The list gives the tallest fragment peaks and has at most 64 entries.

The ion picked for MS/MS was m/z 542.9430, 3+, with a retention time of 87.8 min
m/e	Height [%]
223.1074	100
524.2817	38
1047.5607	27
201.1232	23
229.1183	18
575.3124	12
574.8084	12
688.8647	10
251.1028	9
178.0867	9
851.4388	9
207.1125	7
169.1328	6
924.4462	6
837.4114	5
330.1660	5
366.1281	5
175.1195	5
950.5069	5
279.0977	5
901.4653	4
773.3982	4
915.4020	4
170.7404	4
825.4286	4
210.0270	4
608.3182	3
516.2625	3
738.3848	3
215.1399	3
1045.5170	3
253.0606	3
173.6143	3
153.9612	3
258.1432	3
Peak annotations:
mz,ion
201.1232,internal DL-CO
215.1399,internal LT
223.1074,a2
229.1183,internal DL
251.1028,b2
258.1432,y2-NH3
279.0977,internal YD
330.1660,internal DLT
366.1281,b3
524.2817,y8^2
574.8084,y9^2
575.3124,y9^2 isotope
608.3182,y4
688.8647,y11^2
773.3982,internal PVDKFW
851.4388,y6
950.5069,y7
1047.5607,y8
Rank 1: SYDLTPVDKFWQK (prob. 99%)
Modified residues: none
Matched intensity: 80%
Bond coverage: 7 of 12
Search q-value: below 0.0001
Measured neutral mass: 1625.807 Da

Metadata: Sample organism: Cricetulus griseus. Sample details: strain: CHO-K1 (monoclonal antibody producing); material: cells; medium: SFM-II; treatment: 37 °C (no shift). Enzyme: trypsin. Instrument: Orbitrap Eclipse, HCD.